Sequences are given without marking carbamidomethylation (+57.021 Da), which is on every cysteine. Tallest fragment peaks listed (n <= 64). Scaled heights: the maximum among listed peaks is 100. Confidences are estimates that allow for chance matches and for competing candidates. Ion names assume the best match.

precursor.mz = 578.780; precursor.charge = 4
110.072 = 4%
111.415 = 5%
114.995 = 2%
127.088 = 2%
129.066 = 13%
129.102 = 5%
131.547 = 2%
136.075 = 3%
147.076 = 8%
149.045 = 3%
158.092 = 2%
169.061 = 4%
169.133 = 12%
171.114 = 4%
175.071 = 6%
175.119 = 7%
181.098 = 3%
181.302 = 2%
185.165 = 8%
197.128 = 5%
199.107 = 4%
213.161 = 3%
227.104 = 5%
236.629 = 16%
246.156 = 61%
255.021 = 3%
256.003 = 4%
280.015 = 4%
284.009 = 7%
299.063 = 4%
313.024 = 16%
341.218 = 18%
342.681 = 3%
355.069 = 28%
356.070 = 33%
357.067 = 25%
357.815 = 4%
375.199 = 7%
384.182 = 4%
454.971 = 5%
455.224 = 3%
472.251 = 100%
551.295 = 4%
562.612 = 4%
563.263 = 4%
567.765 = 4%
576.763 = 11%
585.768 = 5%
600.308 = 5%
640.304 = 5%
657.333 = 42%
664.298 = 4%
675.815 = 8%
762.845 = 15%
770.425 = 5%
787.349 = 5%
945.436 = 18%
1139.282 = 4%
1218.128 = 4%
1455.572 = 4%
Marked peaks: 175.119 = y1; 246.156 = y2; 375.199 = y3; 472.251 = y4; 236.629 = y4++; 600.308 = y5; 657.333 = y6; 175.071 = b2; 158.092 = y1-NH3; 455.224 = y4-NH3; 640.304 = y6-NH3; 762.845 = b15-H2O++; 147.076 = a2; 169.133 = PV-CO internal; 171.114 = LG internal; 181.098 = TP-H2O internal; 197.128 = PV internal; 199.107 = TP internal; 227.104 = PE internal; 110.072 = H immonium
Ranked matches:
- SSPVNN[Deamidated]HHSPGQTPTLGQPEAR 30%
- SSPVN[Deamidated]NHHSPGQTPTLGQPEAR 30%
- SSPVNNHHSPGQ[Deamidated]TPTLGQPEAR 25%
These differ only in where the modification sits.
Observed mass: 2311.091 Da

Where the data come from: Material from Homo sapiens was analysed. Digest: trypsin. Dissociation method: HCD.